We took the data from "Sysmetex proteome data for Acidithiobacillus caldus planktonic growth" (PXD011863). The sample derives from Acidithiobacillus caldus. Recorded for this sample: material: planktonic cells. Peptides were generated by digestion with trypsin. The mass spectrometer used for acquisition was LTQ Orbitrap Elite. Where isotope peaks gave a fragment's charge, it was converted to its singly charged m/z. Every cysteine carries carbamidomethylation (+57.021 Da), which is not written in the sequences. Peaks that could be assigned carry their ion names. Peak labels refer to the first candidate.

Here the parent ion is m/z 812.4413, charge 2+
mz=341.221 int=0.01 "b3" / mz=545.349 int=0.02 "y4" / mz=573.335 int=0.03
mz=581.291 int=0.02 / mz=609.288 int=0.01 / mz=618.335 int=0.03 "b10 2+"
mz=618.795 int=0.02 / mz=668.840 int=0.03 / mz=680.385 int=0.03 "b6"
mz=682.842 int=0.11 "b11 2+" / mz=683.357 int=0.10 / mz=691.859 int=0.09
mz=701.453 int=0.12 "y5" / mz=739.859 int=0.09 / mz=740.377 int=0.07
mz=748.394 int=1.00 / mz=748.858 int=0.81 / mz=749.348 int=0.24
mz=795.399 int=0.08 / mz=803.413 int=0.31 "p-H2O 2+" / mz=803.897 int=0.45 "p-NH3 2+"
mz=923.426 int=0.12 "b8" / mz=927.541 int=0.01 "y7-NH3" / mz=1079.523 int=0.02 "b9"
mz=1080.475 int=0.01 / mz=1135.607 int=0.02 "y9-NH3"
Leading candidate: VLQMHANERREIK, probability 0.90
Calculated mass: 1622.8675 Da
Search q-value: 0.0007
Protein: Elongation factor G (fusA, A0A1E7YXP9)
Residues: 362-374
Taxon: Acidithiobacillus caldus
Residues whose order the peaks leave open: V1-Q3, M4-A6, N7-E8, I12-K13